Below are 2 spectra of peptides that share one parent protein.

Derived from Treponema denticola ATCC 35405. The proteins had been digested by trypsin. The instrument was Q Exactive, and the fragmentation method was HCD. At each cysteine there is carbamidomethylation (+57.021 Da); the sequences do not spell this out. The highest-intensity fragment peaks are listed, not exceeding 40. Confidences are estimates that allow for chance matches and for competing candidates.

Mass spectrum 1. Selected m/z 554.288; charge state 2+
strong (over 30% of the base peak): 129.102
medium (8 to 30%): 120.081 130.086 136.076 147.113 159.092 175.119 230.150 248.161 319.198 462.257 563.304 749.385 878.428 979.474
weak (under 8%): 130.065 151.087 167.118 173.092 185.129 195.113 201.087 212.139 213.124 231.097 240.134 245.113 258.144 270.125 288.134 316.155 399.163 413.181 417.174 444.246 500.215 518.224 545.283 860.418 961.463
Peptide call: KTEWTE[Methyl]ATK (high, 90%)
Identified fragments: 129.102 -> y1-H2O | 130.086 -> y1-NH3 | 147.113 -> y1 | 159.092 -> imm(W) | 173.092 -> AT internal | 212.139 -> b2-H2O | 213.124 -> b2-NH3 | 230.150 -> b2 | 231.097 -> TE internal | 245.113 -> TE[Methyl] internal | 248.161 -> y2 | 270.125 -> WT-H2O internal | 288.134 -> WT internal | 319.198 -> y3 | 417.174 -> TEW internal | 444.246 -> y4-H2O | 462.257 -> y4 | 518.224 -> TEWT internal | 563.304 -> y5 | 749.385 -> y6 | 860.418 -> b7 | 878.428 -> y7 | 961.463 -> b8 | 979.474 -> y8

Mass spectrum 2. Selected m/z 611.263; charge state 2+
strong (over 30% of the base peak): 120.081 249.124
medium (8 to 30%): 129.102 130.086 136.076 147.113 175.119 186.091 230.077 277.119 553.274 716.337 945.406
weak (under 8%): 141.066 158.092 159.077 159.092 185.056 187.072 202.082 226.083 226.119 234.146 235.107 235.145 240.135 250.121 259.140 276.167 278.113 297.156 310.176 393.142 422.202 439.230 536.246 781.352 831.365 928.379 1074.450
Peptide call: FENDYNYTR (very high, 99%)
Identified fragments: 120.081 -> imm(F) | 136.076 -> imm(Y) | 158.092 -> y1-NH3 | 175.119 -> y1 | 202.082 -> ND-CO internal | 230.077 -> ND internal | 249.124 -> a2 | 250.121 -> YN-CO internal | 259.140 -> y2-NH3 | 276.167 -> y2 | 277.119 -> b2 | 278.113 -> YN internal | 393.142 -> NDY internal | 422.202 -> y3-NH3 | 439.230 -> y3 | 536.246 -> y4-NH3 | 553.274 -> y4 | 716.337 -> y5 | 831.365 -> y6 | 928.379 -> y7-NH3 | 945.406 -> y7 | 1074.450 -> y8

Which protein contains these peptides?
Outer membrane protein beta-barrel domain-containing protein (TDE_2508, Q73JV3).

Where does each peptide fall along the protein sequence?
KTEWTEATK (142-150), FENDYNYTR (298-306).

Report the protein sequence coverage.
Sequence coverage: 18/455 residues, 4%.